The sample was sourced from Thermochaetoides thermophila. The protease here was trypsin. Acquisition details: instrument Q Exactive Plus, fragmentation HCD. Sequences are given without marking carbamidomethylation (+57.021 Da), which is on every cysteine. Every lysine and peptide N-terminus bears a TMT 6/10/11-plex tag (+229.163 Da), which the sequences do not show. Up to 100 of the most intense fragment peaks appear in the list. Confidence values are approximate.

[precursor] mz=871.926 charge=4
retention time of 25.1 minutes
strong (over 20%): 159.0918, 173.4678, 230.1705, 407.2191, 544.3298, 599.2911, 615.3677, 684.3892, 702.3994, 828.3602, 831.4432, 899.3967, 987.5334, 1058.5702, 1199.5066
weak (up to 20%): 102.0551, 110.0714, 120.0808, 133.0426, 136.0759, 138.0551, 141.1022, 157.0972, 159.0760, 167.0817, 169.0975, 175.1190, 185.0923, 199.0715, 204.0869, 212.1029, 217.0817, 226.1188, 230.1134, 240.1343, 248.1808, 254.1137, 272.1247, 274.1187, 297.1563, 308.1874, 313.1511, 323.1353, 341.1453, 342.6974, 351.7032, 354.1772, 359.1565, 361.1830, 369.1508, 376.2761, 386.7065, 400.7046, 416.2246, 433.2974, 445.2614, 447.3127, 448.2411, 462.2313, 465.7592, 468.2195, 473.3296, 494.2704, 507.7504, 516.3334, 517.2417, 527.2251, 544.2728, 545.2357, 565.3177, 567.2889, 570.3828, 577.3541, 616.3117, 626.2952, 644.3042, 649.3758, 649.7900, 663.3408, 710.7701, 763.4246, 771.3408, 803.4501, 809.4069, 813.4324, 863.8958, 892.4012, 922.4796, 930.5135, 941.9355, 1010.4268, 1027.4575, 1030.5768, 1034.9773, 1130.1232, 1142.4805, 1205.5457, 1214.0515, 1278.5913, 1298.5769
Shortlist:
1. GSAVASEVGAPSSSWVGGGAGSVVGDQAGGDHTGER (confidence 90%)
Calculated mass: 3483.6454 Da
Share of listed intensity explained: 68%
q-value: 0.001
From protein: Uncharacterized protein (CTHT_0074280, G0SI29)
Location: 1252-1287
Precursor neutral mass: 3483.675 Da
Matched peaks: 175.12 (y1), 361.18 (y3), 462.23 (y4), 599.29 (y5), 771.34 (y7), 828.36 (y8), 899.40 (y9), 1027.46 (y10), 1142.48 (y11), 1199.51 (y12), 1298.58 (y13), 649.79 (y13 2+), 863.90 (y19 2+), 892.40 (y20 2+), 941.94 (y21 2+), 1034.98 (y22 2+), 1214.05 (y26 2+), 445.26 (b3), 544.33 (b4), 615.37 (b5), 702.40 (b6), 831.44 (b7), 930.51 (b8), 987.53 (b9), 1058.57 (b10), 1010.43 (y10-NH3), 1205.55 (y26-NH3 2+), 684.39 (b6-H2O), 813.43 (b7-H2O), 516.33 (a4), 803.45 (a7), 1030.58 (a10), 141.10 (internal AP-CO), 157.10 (internal VG), 159.08 (internal SA), 167.08 (internal PS-H2O), 169.10 (internal AP), 185.09 (internal PS), 199.07 (internal SE-H2O), 217.08 (internal SE), 226.12 (internal GAP), 254.11 (internal PSS-H2O), 272.12 (internal PSS), 274.12 (internal SW), 313.15 (internal GAPS), 359.16 (internal PSSS), 545.24 (internal PSSSW), 644.30 (internal PSSSWV), 102.06 (immonium E), 110.07 (immonium H), 159.09 (immonium W), 230.17 (tag ion)